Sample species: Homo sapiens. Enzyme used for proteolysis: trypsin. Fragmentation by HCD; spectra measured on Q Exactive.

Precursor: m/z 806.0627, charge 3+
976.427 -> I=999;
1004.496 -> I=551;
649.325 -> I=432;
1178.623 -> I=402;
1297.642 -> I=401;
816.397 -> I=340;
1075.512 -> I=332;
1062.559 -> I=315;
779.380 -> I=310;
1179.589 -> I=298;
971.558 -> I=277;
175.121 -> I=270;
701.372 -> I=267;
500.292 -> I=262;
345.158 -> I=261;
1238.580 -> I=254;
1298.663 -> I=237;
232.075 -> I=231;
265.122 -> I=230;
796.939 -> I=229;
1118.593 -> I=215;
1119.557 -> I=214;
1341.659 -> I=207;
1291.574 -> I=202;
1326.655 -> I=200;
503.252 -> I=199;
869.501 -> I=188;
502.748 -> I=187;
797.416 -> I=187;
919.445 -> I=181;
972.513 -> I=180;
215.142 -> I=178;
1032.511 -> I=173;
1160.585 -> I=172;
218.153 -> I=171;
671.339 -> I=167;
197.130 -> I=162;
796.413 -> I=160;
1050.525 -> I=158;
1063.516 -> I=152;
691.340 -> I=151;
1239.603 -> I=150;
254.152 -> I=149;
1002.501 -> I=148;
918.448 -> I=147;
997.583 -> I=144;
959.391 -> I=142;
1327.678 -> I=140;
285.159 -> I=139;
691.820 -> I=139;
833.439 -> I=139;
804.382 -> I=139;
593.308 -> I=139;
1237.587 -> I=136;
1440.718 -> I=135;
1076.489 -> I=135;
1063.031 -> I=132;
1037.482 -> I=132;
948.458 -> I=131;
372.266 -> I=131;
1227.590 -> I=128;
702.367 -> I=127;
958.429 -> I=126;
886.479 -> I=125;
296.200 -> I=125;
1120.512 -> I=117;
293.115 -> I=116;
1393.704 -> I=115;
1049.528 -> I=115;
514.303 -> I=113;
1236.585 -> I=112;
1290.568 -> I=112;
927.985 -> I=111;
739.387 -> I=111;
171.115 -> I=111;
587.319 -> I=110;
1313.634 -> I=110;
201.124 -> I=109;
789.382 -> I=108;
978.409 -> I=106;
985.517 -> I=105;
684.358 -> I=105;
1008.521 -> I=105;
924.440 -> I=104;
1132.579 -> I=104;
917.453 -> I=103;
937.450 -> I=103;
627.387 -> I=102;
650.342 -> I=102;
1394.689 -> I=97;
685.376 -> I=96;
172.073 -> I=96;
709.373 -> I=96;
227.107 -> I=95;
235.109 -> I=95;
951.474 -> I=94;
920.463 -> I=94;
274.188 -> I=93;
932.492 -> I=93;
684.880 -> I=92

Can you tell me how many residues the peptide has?
The peptide is 19 residues long.

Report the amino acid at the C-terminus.
It is arginine (R).

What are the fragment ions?
976.43 (y8), 1178.62 (b9), 816.40 (y7), 1075.51 (y9), 175.12 (y1), 701.37 (y6), 500.29 (y4), 265.12 (a2), 1341.66 (b10), 919.45 (b7-H2O), 1160.59 (b9-H2O), 671.34 (b10^2), 1050.53 (b8), 959.39 (y8-NH3), 285.16 (y5-H2O^2), 1440.72 (b11), 958.43 (y8-H2O), 293.12 (b2), 587.32 (y5), 789.38 (b6-NH3), 937.45 (b7), 709.37 (b5), 274.19 (y2)

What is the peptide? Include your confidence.
EYFLRPMLQYVC(+57.02)DNSPEVR
Certainty: 99%

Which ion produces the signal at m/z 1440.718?
The signal at m/z 1440.718 is annotated b11: the first 11 residues (EYFLRPMLQYV), charge 1+.

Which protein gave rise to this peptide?
Importin-5 (IPO5, O00410), residues 904 to 922.